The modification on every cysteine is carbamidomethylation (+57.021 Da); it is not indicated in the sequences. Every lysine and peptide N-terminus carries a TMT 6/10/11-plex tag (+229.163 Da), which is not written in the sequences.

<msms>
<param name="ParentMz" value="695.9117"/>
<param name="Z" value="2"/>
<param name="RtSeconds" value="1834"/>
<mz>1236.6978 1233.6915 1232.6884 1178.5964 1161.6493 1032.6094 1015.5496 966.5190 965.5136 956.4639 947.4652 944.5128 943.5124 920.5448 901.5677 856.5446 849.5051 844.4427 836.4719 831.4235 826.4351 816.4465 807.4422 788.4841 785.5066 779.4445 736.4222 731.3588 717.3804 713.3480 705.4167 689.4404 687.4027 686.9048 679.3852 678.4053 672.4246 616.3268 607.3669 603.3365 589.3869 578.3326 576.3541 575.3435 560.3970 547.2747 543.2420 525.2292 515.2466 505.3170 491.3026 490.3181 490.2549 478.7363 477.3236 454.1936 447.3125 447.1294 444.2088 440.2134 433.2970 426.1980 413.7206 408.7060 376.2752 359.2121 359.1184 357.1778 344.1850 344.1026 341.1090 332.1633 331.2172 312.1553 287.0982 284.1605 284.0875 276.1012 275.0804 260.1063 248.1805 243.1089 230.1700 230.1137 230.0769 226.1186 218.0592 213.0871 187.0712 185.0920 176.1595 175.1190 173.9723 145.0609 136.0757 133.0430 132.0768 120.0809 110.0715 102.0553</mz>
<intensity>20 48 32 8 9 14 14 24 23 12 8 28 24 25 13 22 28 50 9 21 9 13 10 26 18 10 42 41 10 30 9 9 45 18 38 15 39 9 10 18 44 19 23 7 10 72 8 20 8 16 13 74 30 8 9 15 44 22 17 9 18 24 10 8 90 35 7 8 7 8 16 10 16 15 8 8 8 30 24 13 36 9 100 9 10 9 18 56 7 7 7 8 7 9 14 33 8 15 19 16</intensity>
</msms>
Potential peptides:
1. EMINNIAK (very strong, 99%)
Mods: only the fixed ones | Backbone bonds with an ion: 7 of 7 | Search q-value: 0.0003 | Organism: Oceanidesulfovibrio marinus | Precursor neutral mass: 1389.809 Da | Termini: one end was not made by the enzyme
Peak identities:
- y1, 376.2752
- y2, 447.3125
- y3, 560.3970
- y5, 788.4841
- y6, 901.5677
- y7, 1032.6094
- b1, 359.2121
- b2, 490.2549
- b3, 603.3365
- b4, 717.3804
- b5, 831.4235
- b6, 944.5128
- b7, 1015.5496
- a1, 331.2172
- a3, 575.3435
- precursor-H2O^2+, 686.9048
- precursor-NH3^2+, 687.4027
- immonium E, 102.0553
- whole tag, 230.1700

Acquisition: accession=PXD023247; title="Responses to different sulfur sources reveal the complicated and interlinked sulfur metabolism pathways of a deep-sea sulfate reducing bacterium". The sample under study is from Oceanidesulfovibrio marinus. Recorded for this sample: run type: fraction series; strain: CS1; material: cells. The peptides come from proteins digested with trypsin. Instrument = Q Exactive Plus; fragmentation = HCD.